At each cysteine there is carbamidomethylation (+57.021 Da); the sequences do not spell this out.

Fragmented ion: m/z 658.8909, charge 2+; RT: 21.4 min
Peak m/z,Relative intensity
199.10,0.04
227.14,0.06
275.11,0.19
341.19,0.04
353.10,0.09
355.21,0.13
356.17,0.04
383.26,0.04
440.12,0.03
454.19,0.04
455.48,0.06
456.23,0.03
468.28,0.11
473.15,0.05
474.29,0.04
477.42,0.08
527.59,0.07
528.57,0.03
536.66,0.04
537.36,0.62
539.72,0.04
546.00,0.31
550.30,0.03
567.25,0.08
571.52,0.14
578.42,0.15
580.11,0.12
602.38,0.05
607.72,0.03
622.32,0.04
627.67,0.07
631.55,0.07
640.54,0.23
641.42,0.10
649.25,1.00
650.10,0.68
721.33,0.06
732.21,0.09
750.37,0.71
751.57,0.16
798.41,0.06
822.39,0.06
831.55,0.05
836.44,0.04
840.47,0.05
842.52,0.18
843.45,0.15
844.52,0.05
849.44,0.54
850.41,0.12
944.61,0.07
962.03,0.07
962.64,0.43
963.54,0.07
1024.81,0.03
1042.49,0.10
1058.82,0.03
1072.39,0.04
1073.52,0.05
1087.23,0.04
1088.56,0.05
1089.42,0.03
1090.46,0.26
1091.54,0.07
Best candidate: LIQLVTATSDKK
Posterior probability: 99%
Mods: none; Intensity explained: 59%; Bonds covered: 9 of 11; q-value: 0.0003
Identified fragments:
- 199.10: a2
- 227.14: b2
- 275.11: y2
- 355.21: b3
- 356.17: b3+i
- 468.28: b4
- 477.42: y4
- 546.00: y10(2+)
- 550.30: b5-17
- 567.25: b5
- 578.42: y5
- 602.38: y11(2+)
- 649.25: y6
- 721.33: b7-18
- 750.37: y7
- 751.57: y7+i
- 822.39: b8-18
- 831.55: y8-18
- 840.47: b8
- 849.44: y8
- 850.41: y8+i
- 944.61: y9-18
- 962.64: y9
- 963.54: y9+i
- 1042.49: b10
- 1073.52: y10-17
- 1090.46: y10
- 1091.54: y10+i

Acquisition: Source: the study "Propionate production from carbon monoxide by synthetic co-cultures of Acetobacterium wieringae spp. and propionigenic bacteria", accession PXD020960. Organisms in this study: Acetobacterium wieringae and Anaerotignum neopropionicum DSM 3847. Conditions of this sample: strain: Acetobacterium wieringae strain JM + Anaerotignum neopropionicum DSM 3847; material: cell pellet; treatment: carbon monoxide with 20 mM acetate; medium: basal medium with 1 mM formate, 0.1 g/L yeast extract, 20 mM acetate, CO/N2/CO2 (50:30:20) headspace; time: day 4; extract: SDS lysate, in-gel trypsin digest; fraction: gel slice 1. Enzyme: trypsin. Instrument: LTQ Orbitrap (fragmentation by CID). Fragments were measured at unit resolution, so match them within 0.5 m/z.